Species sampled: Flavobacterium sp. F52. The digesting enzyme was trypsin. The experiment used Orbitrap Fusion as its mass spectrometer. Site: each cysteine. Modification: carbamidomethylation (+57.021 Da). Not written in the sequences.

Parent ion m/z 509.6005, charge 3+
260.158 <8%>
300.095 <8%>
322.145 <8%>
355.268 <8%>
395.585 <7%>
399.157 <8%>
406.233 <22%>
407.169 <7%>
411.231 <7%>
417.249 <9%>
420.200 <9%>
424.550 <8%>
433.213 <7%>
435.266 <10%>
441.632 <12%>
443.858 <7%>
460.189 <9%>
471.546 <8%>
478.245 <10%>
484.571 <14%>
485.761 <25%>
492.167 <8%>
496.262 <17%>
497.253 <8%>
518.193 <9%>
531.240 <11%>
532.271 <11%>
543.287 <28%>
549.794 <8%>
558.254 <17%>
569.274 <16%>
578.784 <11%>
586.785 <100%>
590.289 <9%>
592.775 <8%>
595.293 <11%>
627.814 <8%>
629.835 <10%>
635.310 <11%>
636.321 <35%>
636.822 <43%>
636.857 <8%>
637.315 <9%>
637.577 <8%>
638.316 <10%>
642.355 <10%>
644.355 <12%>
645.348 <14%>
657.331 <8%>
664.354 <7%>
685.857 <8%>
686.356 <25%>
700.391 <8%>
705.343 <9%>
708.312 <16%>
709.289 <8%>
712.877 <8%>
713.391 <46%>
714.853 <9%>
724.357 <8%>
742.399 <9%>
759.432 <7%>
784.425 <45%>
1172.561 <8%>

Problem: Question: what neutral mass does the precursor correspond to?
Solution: By the relation M = (m/z − 1.00728) × 3, M is 1525.780 Da.

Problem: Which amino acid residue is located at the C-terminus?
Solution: Lysine (K).

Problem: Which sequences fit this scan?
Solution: GVVVSDWAAVHSTAK (near certain)

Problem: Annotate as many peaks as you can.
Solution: 406.233 -> y4, 424.550 -> y12^3, 485.761 -> y9^2, 543.287 -> y5, 586.785 -> y11^2, 627.814 -> y12-NH3^2, 636.321 -> y12^2, 636.822 -> y12^2 M+1, 642.355 -> y6, 685.857 -> y13^2, 713.391 -> y7, 784.425 -> y8, 1172.561 -> y11